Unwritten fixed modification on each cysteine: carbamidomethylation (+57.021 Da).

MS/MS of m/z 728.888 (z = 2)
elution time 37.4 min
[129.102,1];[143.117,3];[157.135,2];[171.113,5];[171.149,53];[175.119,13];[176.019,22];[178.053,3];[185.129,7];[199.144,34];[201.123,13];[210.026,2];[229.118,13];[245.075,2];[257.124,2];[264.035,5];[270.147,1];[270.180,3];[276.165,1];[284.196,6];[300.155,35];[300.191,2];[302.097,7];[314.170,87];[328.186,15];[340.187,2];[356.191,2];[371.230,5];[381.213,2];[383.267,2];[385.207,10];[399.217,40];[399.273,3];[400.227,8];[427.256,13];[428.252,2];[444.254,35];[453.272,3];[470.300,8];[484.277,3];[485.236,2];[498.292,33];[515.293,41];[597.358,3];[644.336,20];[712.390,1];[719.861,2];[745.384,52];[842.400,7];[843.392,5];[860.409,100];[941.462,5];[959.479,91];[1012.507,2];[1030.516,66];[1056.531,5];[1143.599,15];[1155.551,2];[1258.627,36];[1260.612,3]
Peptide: VVDLAVDTEAPATR - 99%
Modified residues: none
Formula: C62H105N17O23
Intensity explained: 85%
Bond coverage: 11 of 13
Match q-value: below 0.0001
From protein: Nicotinate-nucleotide--dimethylbenzimidazole phosphoribosyltransferase (cobT, A0A9R0NU94)
Neutral mass: 1455.761 Da
Fragment annotation:
[129.102,1] "n/a";[143.117,3] "int AV-CO";[157.135,2] "int LA-CO";[171.113,5] "int AV";[171.149,53] "a2";[175.119,13] "y1";[176.019,22] "n/a";[178.053,3] "n/a";[185.129,7] "int LA";[199.144,34] "b2";[201.123,13] "int DL-CO";[210.026,2] "n/a";[229.118,13] "int DL";[245.075,2] "n/a";[257.124,2] "n/a";[264.035,5] "n/a";[270.147,1] "int PAT";[270.180,3] "n/a";[276.165,1] "y2";[284.196,6] "int LAV";[300.155,35] "int DLA";[300.191,2] "n/a";[302.097,7] "n/a";[314.170,87] "b3";[328.186,15] "int VDL";[340.187,2] "n/a";[356.191,2] "n/a";[371.230,5] "n/a";[381.213,2] "n/a";[383.267,2] "n/a";[385.207,10] "n/a";[399.217,40] "n/a";[399.273,3] "n/a";[400.227,8] "n/a";[427.256,13] "b4";[428.252,2] "n/a";[444.254,35] "y4";[453.272,3] "n/a";[470.300,8] "a5";[484.277,3] "n/a";[485.236,2] "n/a";[498.292,33] "b5";[515.293,41] "y5";[597.358,3] "b6";[644.336,20] "y6";[712.390,1] "b7";[719.861,2] "n/a";[745.384,52] "y7";[842.400,7] "y8-H2O";[843.392,5] "y8-NH3";[860.409,100] "y8";[941.462,5] "y9-H2O";[959.479,91] "y9";[1012.507,2] "y10-H2O";[1030.516,66] "y10";[1056.531,5] "n/a";[1143.599,15] "y11";[1155.551,2] "n/a";[1258.627,36] "y12";[1260.612,3] "n/a"

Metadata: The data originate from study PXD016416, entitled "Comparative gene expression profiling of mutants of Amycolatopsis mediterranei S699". The biological source of the sample is Amycolatopsis mediterranei S699. Recorded for this sample: material: cells. The protein sample was treated with trypsin for digestion. Instrument: Q Exactive.